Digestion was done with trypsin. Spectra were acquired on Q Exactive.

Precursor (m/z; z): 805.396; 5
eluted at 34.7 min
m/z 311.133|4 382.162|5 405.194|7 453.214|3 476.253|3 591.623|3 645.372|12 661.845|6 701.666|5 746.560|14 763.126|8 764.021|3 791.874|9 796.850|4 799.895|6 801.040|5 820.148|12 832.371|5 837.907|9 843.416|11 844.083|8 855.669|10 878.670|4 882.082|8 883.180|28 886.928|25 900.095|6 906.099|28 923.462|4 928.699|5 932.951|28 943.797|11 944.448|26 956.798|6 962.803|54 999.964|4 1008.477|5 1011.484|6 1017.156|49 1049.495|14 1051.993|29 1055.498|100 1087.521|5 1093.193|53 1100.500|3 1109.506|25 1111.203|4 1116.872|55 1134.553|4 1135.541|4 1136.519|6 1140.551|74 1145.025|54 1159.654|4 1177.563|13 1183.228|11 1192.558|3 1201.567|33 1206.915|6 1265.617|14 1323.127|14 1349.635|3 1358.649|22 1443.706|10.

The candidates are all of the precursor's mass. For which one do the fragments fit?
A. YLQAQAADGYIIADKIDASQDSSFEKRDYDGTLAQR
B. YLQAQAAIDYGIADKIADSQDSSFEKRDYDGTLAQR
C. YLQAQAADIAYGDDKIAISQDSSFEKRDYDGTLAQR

B, i.e. YLQAQAAIDYGIADKIADSQDSSFEKRDYDGTLAQR. Number of matched b and y ions: 26 for A, 30 for B and 20 for C.

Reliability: confident
Ions assigned: {"645.372": "y_6", "923.462": "y_8 +YD", "661.845": "y_11++ +KRD", "799.895": "y_13++ +FE", "843.416": "y_14++ +S", "886.928": "y_15++ +S", "591.623": "y_15+++", "944.448": "y_16++ +D", "1008.477": "y_17++ +Q", "1051.993": "y_18++ +S", "701.666": "y_18+++", "1109.506": "y_19++ +D", "1145.025": "y_20++ +A", "1201.567": "y_21++ +I", "1265.617": "y_22++ +K", "844.083": "y_22+++", "1323.127": "y_23++ +D", "1358.649": "y_24++ +A", "906.099": "y_24+++", "1443.706": "y_26++ +GI", "962.803": "y_26+++", "1017.156": "y_27+++ +Y", "1055.498": "y_28+++ +D", "1093.193": "y_29+++ +I", "1116.872": "y_30+++ +A", "1140.551": "y_31+++ +A", "1183.228": "y_32+++ +Q", "1206.915": "y_33+++ +A", "476.253": "b_4", "943.797": "b_26+++", "999.964": "y_17-NH3++", "1100.500": "y_19-H2O++", "1136.519": "y_20-NH3++", "1192.558": "y_21-H2O++", "1349.635": "y_24-H2O++", "1177.563": "b_11-NH3"}